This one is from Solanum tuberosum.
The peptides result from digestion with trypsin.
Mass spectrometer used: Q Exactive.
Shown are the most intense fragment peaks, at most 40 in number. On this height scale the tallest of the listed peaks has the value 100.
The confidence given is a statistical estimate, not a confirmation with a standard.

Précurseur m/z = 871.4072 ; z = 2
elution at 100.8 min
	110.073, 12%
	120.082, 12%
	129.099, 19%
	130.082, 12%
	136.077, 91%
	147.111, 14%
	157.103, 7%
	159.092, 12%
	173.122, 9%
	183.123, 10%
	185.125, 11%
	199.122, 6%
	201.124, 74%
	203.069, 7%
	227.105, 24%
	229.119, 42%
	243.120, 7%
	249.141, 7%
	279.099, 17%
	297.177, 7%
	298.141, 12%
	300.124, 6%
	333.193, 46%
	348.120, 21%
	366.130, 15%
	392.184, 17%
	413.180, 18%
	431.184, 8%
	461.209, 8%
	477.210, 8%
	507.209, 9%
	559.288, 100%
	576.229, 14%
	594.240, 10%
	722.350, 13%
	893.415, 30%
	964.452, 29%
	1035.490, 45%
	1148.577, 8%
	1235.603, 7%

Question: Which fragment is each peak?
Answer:
y1+ 147.111
y2+ 333.193
y4+ 559.288
y5+ 722.350
y7+ 893.415
y8+ 964.452
y9+ 1035.490
y10+ 1148.577
y11+ 1235.603
b2+ 229.119
b3+ 392.184
b4+ 507.209
b5+ 594.240
b5-H2O+ 576.229
a2+ 201.124
internal-PE 227.105
internal-YD 279.099
internal-YDS-H2O 348.120
internal-YDS 366.130
internal-PEW 413.180
imm(Y) 136.077
imm(W) 159.092

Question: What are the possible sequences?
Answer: DLYDSIAAGNYPEWK
Assignment confidence: 0.99

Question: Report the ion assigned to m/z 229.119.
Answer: The signal at m/z 229.119 is annotated b2+: the first 2 residues (DL), charge 1+.

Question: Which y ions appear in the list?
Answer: y1, y2, y4, y5, y7, y8, y9, y10 and y11.